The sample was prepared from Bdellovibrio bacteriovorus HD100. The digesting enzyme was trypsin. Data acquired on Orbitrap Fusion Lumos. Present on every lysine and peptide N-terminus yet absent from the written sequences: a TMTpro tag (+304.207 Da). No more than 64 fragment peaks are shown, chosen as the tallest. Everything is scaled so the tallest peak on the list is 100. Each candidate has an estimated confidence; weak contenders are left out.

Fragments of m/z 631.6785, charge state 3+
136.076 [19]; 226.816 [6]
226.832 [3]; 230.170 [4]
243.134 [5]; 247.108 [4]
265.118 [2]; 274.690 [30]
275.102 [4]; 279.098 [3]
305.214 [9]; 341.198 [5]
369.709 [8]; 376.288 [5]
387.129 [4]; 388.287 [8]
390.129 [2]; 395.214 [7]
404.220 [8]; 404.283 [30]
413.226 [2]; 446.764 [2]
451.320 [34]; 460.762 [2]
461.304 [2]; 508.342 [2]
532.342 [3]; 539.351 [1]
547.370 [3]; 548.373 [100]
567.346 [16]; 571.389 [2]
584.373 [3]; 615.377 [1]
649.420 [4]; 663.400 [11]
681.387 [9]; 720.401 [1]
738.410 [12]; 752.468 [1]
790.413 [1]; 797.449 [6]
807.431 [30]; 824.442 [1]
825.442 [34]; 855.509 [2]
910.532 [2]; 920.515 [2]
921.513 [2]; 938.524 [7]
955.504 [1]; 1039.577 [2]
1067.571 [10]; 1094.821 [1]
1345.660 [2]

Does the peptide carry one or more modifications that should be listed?
No, none.

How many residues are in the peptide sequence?
11 residues.

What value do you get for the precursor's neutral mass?
1892.014 Da, i.e. (m/z − 1.00728) × 3.

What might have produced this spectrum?
1. VYNGSLEYDPK | 99%

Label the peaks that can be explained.
136.08 -> Imm-Y; 243.13 -> int LE; 274.69 -> y2^2; 279.10 -> int YD; 305.21 -> intact tag; 376.29 -> a1; 404.28 -> b1; 451.32 -> y1; 539.35 -> a2; 548.37 -> y2; 567.35 -> b2; 663.40 -> y3; 681.39 -> b3; 720.40 -> b4-H2O; 738.41 -> b4; 797.45 -> a5; 807.43 -> b5-H2O; 825.44 -> b5; 910.53 -> a6; 920.52 -> b6-H2O; 921.51 -> b6-H2O isotope; 938.52 -> b6; 955.50 -> y5; 1039.58 -> a7; 1067.57 -> b7; 1345.66 -> b9